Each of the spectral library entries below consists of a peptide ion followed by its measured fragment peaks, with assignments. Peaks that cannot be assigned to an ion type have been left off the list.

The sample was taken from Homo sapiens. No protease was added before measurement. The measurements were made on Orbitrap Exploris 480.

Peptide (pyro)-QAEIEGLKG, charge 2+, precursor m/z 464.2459
102.055/38 [imm E]
155.082/30 [a2]
183.077/32 [b2]
187.108/8 [y2-NH3]
204.135/64 [y2]
215.139/10 [EI-CO internal]
225.123/6 [EI-H2O internal]
242.186/7 [LK internal]
243.134/14 [EI internal]
284.126/9 [a3]
300.158/11 [IEG internal]
308.687/7 [y6^2+]
312.120/38 [b3]
317.219/7 [y3]
374.240/77 [y4]
397.209/30 [a4]
425.203/21 [b4]
485.273/33 [y5-H2O]
503.283/100 [y5]
611.266/8 [b6]
616.367/38 [y6]
727.402/11 [y7-H2O]
745.410/9 [y7]
Estimated probability: 0.99

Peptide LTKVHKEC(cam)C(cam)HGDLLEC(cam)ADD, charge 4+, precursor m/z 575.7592
102.055/32 [imm E]
116.034/11 [y1-H2O]
133.043/80 [imm C(cam)]
134.045/91 [y1]
187.071/18 [AD internal]
215.140/7 [b2]
231.061/18 [y2-H2O]
232.076/9 [C(cam)A internal]
249.072/83 [y2]
290.081/9 [EC(cam) internal]
347.101/25 [C(cam)AD internal]
442.302/9 [b4]
489.226/25 [b12^3+]
526.922/61 [b13^3+]
564.616/34 [b14^3+]
571.258/10 [precursor-H2O^4+]
607.631/70 [b15^3+]
660.977/17 [b16^3+]
733.338/43 [b12^2+]
789.881/100 [b13^2+]
846.424/76 [b14^2+]
901.939/7 [b15-H2O^2+]
910.945/93 [b15^2+]
990.965/10 [b16^2+]
Estimated probability: 0.99

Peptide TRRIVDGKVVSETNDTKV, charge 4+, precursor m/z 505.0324
102.055/8 [imm E]
118.086/14 [y1]
189.087/9 [SE-CO internal]
217.081/13 [SE internal]
230.150/21 [TK internal]
246.182/17 [y2]
331.124/9 [TND internal]
342.547/9 [b9^3+]
347.229/34 [y3]
371.222/27 [b6^2+]
375.569/20 [b10^3+]
447.595/10 [b12^3+]
463.780/32 [b8^2+]
500.530/32 [precursor-H2O^4+]
500.778/44 [precursor-NH3^4+]
501.027/36 [precursor-NH3^4+ isotope]
513.314/25 [b9^2+]
519.292/9 [b14^3+]
519.624/10 [b14^3+ isotope]
557.633/100 [b15^3+]
562.848/23 [b10^2+]
576.302/26 [y5]
591.315/25 [b16^3+]
606.366/10 [b11^2+]
670.888/21 [b12^2+]
677.344/26 [y6]
806.396/10 [y7]
835.946/20 [b15^2+]
893.422/27 [y8]
Estimated probability: 0.99